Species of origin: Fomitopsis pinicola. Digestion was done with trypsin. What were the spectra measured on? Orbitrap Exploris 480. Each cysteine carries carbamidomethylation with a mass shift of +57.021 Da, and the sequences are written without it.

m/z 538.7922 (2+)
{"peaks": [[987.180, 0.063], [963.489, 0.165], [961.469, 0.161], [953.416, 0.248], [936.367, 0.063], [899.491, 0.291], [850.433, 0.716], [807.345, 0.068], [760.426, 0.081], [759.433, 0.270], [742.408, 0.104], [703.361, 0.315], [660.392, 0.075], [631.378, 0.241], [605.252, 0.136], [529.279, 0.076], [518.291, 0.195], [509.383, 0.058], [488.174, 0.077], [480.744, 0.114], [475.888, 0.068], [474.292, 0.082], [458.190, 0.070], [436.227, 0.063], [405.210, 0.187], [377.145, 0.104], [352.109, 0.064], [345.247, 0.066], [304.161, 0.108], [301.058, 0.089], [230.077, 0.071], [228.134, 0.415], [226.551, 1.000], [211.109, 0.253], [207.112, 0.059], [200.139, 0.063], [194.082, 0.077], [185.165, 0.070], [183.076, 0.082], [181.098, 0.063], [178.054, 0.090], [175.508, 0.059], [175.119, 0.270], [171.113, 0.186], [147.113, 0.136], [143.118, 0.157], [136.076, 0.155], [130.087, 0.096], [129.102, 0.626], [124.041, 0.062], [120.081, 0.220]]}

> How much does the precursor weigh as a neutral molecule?
1075.570 Da, found by subtracting 1.00728 from the m/z and multiplying the difference by 2.

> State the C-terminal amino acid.
Arginine, i.e. R.

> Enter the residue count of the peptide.
9 residues in total.

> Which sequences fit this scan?
IGM(+15.99)QLLTER
Assignment confidence: secure, 99%

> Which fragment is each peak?
a2 at 143.118; b2 at 171.113; y1 at 175.119; y2 at 304.161; y3 at 405.210; y4 at 518.291; y5 at 631.378; y6-NH3 at 742.408; y6 at 759.433; y8-CH4SO at 899.491; y8 at 963.489
Looks chimeric with: VQFGGDEVVK [z=2] - y1 at 147.113; b2 at 228.134; y3 at 345.247; y4 at 474.292; y7 at 703.361; y8 at 850.433